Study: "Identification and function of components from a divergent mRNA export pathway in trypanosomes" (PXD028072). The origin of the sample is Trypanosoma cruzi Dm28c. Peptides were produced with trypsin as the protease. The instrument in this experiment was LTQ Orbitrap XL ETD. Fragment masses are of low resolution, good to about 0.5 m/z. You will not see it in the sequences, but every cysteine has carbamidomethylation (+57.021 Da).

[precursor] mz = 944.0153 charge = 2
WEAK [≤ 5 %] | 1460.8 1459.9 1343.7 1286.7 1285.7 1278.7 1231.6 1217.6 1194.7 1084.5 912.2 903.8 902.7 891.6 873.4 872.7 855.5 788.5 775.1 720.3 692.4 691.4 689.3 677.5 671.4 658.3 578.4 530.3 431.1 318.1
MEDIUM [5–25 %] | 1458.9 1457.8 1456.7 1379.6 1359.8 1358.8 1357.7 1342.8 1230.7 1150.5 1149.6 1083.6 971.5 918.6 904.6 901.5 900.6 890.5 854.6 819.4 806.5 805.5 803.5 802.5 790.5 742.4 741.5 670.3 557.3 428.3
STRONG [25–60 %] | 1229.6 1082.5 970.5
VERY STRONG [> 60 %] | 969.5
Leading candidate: VM(+15.99)AIVQFLPMALEGPVR (firm)
PTMs: oxidation on M2
Formula: C86H143N21O22S2
Precursor mass error: +0.1 ppm
Matched intensity: 66%
Bonds covered: 10 of 16
Species: Trypanosoma cruzi
Ions assigned:
m/z 428.3: y4
m/z 557.3: y5
m/z 670.3: y6
m/z 741.5: y7
m/z 969.5: y9
m/z 1082.5: y10
m/z 1229.6: y11
m/z 1357.7: y12
m/z 1456.7: y13
m/z 318.1: b3
m/z 431.1: b4
m/z 530.3: b5
m/z 658.3: b6
m/z 805.5: b7
m/z 918.6: b8
m/z 1217.6: b11
m/z 788.5: b7-NH3
m/z 900.6: b8-H2O
m/z 890.5: a8
m/z 671.4: y6 isotope
m/z 806.5: b7 isotope
m/z 970.5: y9 isotope
m/z 1083.6: y10 isotope
m/z 1230.7: y11 isotope
m/z 1358.8: y12 isotope
m/z 1457.8: y13 isotope